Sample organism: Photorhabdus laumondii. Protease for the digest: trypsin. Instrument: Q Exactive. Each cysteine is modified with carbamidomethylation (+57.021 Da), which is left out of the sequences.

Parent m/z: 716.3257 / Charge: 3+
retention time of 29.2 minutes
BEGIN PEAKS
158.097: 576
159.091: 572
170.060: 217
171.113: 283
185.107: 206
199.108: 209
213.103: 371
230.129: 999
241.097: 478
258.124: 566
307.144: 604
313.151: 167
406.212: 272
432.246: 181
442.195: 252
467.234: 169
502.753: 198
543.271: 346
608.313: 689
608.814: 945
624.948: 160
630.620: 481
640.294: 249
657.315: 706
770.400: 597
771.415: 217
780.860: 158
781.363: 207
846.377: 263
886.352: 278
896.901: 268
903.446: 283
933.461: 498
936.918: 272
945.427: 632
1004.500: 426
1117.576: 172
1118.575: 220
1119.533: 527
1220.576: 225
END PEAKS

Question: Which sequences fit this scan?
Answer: WAPTNENNTDAYINHVCK (99%)

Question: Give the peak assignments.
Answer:
159.091,imm(W)
171.113,internal-PT-CO
199.108,internal-PT
230.129,a2
258.124,b2
307.144,y2
313.151,internal-PTN
406.212,y3
442.195,internal-PTNE
467.234,y7 2+
502.753,y8 2+
543.271,y4
630.620,y16 3+
640.294,y5-NH3
657.315,y5
770.400,y6
771.415,y6 isotope
846.377,y14 2+
896.901,y15 2+
933.461,y7
936.918,y16-NH3 2+
945.427,y16 2+
1004.500,y8
1119.533,y9
1220.576,y10